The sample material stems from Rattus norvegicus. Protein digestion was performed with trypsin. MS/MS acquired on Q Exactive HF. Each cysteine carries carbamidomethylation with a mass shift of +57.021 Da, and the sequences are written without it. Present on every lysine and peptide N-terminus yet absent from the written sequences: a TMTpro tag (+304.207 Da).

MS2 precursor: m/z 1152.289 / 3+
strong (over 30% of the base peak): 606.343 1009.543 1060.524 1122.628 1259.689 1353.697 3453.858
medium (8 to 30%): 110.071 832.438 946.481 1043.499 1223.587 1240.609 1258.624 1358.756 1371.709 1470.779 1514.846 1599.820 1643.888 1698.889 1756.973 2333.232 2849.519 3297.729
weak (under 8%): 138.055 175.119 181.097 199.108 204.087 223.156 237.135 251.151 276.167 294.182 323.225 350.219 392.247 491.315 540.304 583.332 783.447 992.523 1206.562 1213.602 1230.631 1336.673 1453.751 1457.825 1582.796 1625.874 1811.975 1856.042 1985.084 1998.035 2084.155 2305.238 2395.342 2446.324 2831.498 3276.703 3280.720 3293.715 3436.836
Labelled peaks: 1009.543 -> y9 | 1060.524 -> b7 | 606.343 -> b3 | 1259.689 -> y11 | 1353.697 -> b10-H2O | 1122.628 -> y10 | 2849.519 -> y26 | 1514.846 -> y14 | 1358.756 -> y12 | 1470.779 -> b11 | 1240.609 -> b9-H2O | 1643.888 -> y15 | 1756.973 -> y16 | 1371.709 -> b10 | 1258.624 -> b9 | 946.481 -> b6 | 1599.820 -> b12 | 832.438 -> b5 | 110.071 -> imm. H | 1698.889 -> b13 | 2333.232 -> b19 | 1043.499 -> b7-NH3 | 2446.324 -> b20 | 2395.342 -> y22 | 783.447 -> y7 | 1985.084 -> y18 | 1856.042 -> y17 | 1457.825 -> y13 | 2831.498 -> y26-H2O | 583.332 -> y5 | 392.247 -> b1 | 1582.796 -> b12-NH3 | 491.315 -> b2 | 175.119 -> y1 | 540.304 -> internal PTLVE | 251.151 -> internal HL | 181.097 -> internal PT-H2O | 2084.155 -> y19 | 992.523 -> y9-NH3 | 1453.751 -> b11-NH3 | 3280.720 -> b28 | 1811.975 -> b14 | 1625.874 -> y15-H2O | 1998.035 -> b16 | 223.156 -> internal HL-CO | 1230.631 -> a9 | 199.108 -> internal PT | 350.219 -> internal VHL | 237.135 -> internal VH | 2305.238 -> a19
Best match: SVDPENNPTLVEVLEGVVHLPETVHTAVR
ID confidence: 99%
Other contenders: -
Chemical formula: C146[13C]7H249N39[15N]2O49
Calculated mass: 3453.8428 Da
Protein match: Transportin 3 (Tnpo3, D4AAM0)
Protein positions: 450-478
Species: Rattus norvegicus
Neutral mass: 3453.845 Da